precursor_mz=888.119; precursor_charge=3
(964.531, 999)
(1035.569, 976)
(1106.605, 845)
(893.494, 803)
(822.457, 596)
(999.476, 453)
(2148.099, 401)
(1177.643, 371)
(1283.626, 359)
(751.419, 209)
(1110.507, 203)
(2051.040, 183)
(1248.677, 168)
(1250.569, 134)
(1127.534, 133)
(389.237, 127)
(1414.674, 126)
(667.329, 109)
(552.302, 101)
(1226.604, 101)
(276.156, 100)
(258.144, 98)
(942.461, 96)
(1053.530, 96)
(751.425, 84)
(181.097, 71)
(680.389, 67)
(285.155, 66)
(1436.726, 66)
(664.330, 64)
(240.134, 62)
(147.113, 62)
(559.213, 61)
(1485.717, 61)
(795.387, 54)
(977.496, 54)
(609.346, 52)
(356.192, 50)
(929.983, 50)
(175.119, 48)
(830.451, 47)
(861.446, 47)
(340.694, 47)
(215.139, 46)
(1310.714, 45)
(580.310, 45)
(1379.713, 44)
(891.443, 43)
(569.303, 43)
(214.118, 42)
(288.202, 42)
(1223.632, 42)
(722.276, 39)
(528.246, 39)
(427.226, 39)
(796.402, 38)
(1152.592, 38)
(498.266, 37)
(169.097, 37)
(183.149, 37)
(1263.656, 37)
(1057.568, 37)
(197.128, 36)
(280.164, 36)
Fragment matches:
mz,ion
147.113,y1 +K
977.496,y9
1177.643,y11 +LS
1248.677,y12 +A
2051.040,y21
1414.674,b14
1485.717,b15 +A
580.310,y11-H2O(2+)
1053.530,b21-H2O(2+)
Peptide candidates:
* [Gln->pyro-Glu]-QRSEQPAGLGAHQAALSM[Oxidation]PPPPTPPK (prob. 45%)
* PGARRAASQSAMLQLDYGDTVWLR (prob. 5%)
More than one peptide fits the precursor and some of the fragments.

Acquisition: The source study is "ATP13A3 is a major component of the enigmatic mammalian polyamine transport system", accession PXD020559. The sample was sourced from Cricetulus griseus. The study asks why mutant Chinese hamster ovary cells (CHO-MG) take up less polyamine and resist the polyamine synthesis inhibitor MGBG. Label-free membrane proteomics compared four biological replicates each of wild-type CHO and CHO-MG cells, alongside genome sequencing and knockdown or complementation of ATP13A3. Experimental condition: strain: CHO cells; material: cells; extract: membrane fraction. Digestion of the proteins employed trypsin. For these measurements the instrument was Q Exactive HF. Fragment m/z values are singly charged equivalents where a charge could be assigned, and as recorded otherwise.